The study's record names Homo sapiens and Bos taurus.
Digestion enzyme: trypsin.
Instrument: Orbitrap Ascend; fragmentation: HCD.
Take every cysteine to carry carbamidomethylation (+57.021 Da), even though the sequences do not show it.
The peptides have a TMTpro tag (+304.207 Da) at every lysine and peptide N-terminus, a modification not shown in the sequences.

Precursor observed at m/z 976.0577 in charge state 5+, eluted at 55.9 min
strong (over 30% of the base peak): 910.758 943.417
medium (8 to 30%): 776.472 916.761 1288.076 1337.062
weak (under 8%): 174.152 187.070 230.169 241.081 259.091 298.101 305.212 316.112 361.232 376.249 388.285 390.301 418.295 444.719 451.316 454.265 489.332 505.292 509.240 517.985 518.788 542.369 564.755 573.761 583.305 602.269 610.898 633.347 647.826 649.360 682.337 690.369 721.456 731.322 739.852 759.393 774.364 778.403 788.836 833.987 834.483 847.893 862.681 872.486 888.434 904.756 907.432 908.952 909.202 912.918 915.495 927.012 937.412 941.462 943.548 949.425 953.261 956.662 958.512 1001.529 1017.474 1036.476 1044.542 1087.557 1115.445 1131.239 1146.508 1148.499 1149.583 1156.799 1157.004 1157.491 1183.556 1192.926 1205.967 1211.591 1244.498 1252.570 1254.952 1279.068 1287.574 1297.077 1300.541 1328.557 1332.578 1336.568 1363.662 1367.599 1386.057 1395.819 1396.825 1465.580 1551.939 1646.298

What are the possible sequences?
AEQGS(+79.97)EEEGEGEEEEEEGGESKADDPYAHLSKK
Assignment confidence: high, 99%

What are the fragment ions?
305.21 (tag ion) | 376.25 (b1) | 451.32 (y1) | 505.29 (b2) | 517.99 (y8^3) | 542.37 (y4^2) | 610.90 (y5^2) | 633.35 (b3) | 690.37 (b4) | 759.39 (b5-H3PO4) | 776.47 (y8^2) | 833.99 (y9^2) | 872.49 (y16^3) | 888.43 (b6-H3PO4) | 915.50 (y17^3) | 927.01 (y11^2) | 958.51 (y18^3) | 1001.53 (y19^3) | 1017.47 (b7-H3PO4) | 1044.54 (y20^3) | 1087.56 (y21^3) | 1115.45 (b7) | 1146.51 (b8-H3PO4) | 1149.58 (y23^3) | 1211.59 (y25^3) | 1244.50 (b8) | 1332.58 (b10-H3PO4) | 1551.94 (y8)

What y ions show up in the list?
y1, y4, y5, y8, y9, y11, y16, y17, y18, y19, y20, y21, y23 and y25.

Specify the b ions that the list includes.
b1, b2, b3, b4, b7 and b8.

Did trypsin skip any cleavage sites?
2 in total, after K22 and K32.